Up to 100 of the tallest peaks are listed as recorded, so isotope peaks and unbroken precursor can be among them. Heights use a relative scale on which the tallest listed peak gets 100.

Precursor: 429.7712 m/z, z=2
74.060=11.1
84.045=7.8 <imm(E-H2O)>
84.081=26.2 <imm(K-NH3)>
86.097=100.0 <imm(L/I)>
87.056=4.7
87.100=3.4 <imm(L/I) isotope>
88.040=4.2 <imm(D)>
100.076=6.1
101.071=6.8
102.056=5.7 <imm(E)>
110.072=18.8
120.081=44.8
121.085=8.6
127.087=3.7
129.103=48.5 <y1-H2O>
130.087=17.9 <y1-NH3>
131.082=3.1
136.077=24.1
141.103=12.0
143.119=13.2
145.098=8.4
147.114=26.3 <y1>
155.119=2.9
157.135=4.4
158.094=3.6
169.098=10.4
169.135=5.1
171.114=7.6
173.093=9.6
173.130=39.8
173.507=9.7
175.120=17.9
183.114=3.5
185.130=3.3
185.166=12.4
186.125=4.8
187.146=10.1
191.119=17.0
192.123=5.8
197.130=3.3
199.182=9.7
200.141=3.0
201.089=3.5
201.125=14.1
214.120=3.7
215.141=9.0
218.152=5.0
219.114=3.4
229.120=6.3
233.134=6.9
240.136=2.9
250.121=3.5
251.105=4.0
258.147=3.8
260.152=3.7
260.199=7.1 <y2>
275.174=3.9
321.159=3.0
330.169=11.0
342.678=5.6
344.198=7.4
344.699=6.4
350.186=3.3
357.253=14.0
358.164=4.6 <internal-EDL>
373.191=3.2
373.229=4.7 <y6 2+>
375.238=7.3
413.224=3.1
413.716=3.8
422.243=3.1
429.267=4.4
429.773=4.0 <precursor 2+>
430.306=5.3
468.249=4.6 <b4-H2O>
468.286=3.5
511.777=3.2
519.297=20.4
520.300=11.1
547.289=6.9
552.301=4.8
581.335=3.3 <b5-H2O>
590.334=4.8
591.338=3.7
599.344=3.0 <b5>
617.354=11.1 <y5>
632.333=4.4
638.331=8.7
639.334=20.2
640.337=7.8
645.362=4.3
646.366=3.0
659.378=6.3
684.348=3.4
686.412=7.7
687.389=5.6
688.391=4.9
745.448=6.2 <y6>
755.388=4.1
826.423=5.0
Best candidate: LKEDLLK (0.45); or LKEDIIK (0.45)
These differ only by I and L, which have the same mass.
Precursor neutral mass: 857.528 Da

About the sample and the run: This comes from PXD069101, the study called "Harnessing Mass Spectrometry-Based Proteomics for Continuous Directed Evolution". Taxon: Saccharomyces cerevisiae. Experimental condition: method: nano C18 LC, Orbitrap Fusion DDA, label-free. Proteins were subjected to digestion with trypsin. Fragmentation was done with HCD.